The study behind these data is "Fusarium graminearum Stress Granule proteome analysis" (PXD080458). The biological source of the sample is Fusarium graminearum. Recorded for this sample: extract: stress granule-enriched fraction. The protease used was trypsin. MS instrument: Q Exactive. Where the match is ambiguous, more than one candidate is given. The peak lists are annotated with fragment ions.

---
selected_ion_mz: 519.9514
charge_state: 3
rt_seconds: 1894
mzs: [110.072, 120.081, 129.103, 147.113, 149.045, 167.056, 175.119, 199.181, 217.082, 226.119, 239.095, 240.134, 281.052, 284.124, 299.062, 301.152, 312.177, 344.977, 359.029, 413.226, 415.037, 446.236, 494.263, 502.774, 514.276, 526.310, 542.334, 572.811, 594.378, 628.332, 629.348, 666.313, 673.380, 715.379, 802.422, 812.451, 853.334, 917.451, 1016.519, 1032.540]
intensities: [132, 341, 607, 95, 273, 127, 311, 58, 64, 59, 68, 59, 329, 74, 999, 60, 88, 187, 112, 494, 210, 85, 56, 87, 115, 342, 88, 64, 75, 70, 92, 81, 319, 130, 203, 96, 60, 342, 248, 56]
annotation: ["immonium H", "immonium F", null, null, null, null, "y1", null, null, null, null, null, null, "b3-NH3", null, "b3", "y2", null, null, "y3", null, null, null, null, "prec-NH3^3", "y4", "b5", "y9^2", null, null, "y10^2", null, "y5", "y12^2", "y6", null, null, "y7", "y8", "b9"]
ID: KGDLKVDEFITHR
Certainty: near certain, 99%
PTMs: none
Error: +0.8 ppm
Explained intensity: 48%
Bonds covered: 11 of 12
Protein: S-(hydroxymethyl)glutathione dehydrogenase (FUG_LOCUS35098, A0A2H3FJD4)
Residues: 340-352
Organism: Gibberella zeae